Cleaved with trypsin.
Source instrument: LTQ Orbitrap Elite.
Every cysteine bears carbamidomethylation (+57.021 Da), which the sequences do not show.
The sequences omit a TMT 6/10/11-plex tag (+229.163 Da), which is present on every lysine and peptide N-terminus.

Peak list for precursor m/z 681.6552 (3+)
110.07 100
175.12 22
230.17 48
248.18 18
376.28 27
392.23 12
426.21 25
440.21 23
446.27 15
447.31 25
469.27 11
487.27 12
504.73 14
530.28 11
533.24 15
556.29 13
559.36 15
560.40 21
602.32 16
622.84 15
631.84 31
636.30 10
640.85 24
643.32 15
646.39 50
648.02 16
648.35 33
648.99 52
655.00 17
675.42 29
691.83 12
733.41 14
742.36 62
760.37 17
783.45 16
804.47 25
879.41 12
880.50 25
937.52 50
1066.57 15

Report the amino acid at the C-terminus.
The residue is arginine (R).

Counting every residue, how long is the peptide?
A total of 16 residues.

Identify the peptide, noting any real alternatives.
QES[+79.9663]ADHEGPHSLTLGR (prob. 0.99)

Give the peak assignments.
[(175.12, "y1 +R"), (446.27, "y4 +TLG"), (559.36, "y5 +L"), (646.39, "y6 +S"), (783.45, "y7 +H"), (392.23, "y7^2+"), (880.50, "y8 +P"), (937.52, "y9 +G"), (469.27, "y9^2+"), (1066.57, "y10 +E"), (602.32, "y11^2+ +H"), (487.27, "b2 +QE"), (556.29, "b3-H3PO4"), (742.36, "b5-H3PO4"), (879.41, "b6-H3PO4"), (440.21, "b6-H3PO4^2+"), (504.73, "b7-H3PO4^2+"), (533.24, "b8-H3PO4^2+"), (648.99, "prec-H3PO4^3+"), (110.07, "immonium H"), (230.17, "intact tag")]

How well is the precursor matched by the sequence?
Calculated m/z 681.6547 implies an error of +0.8 ppm.

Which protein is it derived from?
Spectrin, beta, non-erythrocytic 4 (Sptbn4, A0A0G2K677), residues 2314 to 2329 (not unique: other genes encoding it, 1).

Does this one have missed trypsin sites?
Count: 0.